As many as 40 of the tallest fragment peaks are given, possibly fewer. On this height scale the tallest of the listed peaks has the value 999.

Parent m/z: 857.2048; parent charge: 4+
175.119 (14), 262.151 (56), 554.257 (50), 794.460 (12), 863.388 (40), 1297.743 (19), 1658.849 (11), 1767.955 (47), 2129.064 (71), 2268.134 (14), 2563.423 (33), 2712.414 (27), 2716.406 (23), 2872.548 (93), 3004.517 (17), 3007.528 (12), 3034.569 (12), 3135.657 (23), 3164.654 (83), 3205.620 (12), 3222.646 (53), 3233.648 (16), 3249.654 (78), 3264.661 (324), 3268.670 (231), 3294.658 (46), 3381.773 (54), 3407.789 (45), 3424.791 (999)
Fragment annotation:
- y_1+, 175.119
- y_2+, 262.151
- y_4+, 554.257
- y_7+, 863.388
- y_14+, 1658.849
- y_19+, 2129.064
- y_27+, 3034.569
- b_5+, 794.460
- b_9+, 1297.743
- b_14+, 1767.955
- b_21+, 2563.423
- b_24+, 2872.548
- b_26+, 3164.654
- y_20-NH3+, 2268.134
Ranked matches: {"[TMTpro]-STTVTFTVRPGTSQPITLQSRPPDYESR": "strong, 90%"}
Elemental formula: C143[13C]7H242N40[15N]2O49; Theoretical neutral mass: 3424.7911 Da; Bonds covered: 8 of 27; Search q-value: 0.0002; Precursor neutral mass: 3424.790 Da

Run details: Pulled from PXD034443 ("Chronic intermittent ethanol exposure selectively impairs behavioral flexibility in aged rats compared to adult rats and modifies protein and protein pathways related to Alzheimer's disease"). The material is from Rattus norvegicus. Young adult (8 weeks) and aged (70 weeks) rats received ethanol or water by gavage every other day ten times, then were tested for spatial memory and behavioral flexibility. Hippocampal proteomes and phosphoproteomes were compared between ethanol- and water-treated rats within each age group using TMTpro multiplexing, with one plex per age group fractionated into many runs. Sample details: material: hippocampus; time: aged (70 weeks old at start); tmt mix: ethanol gavage and water gavage rats; fraction: 7. Cleavage enzyme: trypsin. MS used: Q Exactive HF.